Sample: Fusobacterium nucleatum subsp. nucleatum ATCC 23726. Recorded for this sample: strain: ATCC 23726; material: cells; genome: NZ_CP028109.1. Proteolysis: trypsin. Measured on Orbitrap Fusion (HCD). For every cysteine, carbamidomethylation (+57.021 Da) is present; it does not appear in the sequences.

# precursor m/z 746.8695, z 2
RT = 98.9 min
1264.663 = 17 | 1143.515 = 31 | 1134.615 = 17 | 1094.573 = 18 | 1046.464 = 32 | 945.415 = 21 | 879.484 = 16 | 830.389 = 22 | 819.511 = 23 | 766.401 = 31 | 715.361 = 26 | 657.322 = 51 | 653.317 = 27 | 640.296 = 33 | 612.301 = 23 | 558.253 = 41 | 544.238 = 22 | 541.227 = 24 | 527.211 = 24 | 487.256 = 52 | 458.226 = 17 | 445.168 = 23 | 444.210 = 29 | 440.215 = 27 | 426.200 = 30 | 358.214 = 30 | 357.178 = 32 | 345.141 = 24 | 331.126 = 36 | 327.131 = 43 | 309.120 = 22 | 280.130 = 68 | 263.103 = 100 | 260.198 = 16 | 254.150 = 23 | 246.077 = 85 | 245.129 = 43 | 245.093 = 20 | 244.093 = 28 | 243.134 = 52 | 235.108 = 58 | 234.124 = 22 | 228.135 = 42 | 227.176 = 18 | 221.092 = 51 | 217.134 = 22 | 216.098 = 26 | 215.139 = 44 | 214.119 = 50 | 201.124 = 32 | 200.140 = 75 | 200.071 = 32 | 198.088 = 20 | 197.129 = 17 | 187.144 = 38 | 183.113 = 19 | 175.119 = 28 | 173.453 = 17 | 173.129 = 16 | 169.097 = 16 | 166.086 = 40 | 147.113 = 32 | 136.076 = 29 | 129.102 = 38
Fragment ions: 166.086: y1+, 280.130: y2+, 214.119: b2+, 544.238: b5+, 657.322: b6+, 263.103: y2-NH3+, 527.211: b5-NH3+, 640.296: b6-NH3+
ID: VNSENIIENTVNF
Posterior probability: 0.90
Calculated mass: 1491.7205 Da; Explained intensity: 19%; Cleavages seen: 5 of 12; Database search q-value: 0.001; Protein match: Oxidoreductase, 2-nitropropane dioxygenase family protein (HMPREF0397_0307, D5RAS2); Protein positions: 370-382